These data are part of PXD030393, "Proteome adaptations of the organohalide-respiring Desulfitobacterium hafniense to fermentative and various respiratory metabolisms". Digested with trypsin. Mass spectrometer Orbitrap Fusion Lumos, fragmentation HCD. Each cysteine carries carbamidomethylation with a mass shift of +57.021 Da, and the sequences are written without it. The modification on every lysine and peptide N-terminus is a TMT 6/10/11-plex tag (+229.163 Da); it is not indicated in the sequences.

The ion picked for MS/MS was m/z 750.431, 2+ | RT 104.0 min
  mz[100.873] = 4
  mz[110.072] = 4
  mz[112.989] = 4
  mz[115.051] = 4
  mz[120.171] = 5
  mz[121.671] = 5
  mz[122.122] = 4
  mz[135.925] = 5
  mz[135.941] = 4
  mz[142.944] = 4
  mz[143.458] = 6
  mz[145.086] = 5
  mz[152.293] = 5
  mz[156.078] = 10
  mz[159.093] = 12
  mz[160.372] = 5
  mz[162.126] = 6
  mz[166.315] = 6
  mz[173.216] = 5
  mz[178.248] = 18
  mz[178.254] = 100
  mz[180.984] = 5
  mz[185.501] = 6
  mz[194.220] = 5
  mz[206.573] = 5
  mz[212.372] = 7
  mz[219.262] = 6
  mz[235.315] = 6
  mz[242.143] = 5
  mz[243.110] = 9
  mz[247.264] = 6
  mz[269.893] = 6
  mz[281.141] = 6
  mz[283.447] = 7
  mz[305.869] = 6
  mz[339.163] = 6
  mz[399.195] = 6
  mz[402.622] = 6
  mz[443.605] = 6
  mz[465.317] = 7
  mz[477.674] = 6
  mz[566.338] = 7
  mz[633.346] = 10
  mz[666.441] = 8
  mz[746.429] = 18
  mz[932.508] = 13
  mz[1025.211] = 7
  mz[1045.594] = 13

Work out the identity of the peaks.
110.072 → immonium H
156.078 → y1
159.093 → immonium W
243.110 → y2
633.346 → b4
746.429 → b5
932.508 → b6
1045.594 → b7

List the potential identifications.
  STTNIWIIVSH (near certain, 99%)

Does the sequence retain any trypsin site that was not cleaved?
The peptide contains none.

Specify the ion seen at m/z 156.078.
m/z 156.078 represents y1, namely the last residue (H), charge 1+.

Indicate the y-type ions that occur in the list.
y1 and y2.

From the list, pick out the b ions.
b4, b5, b6 and b7.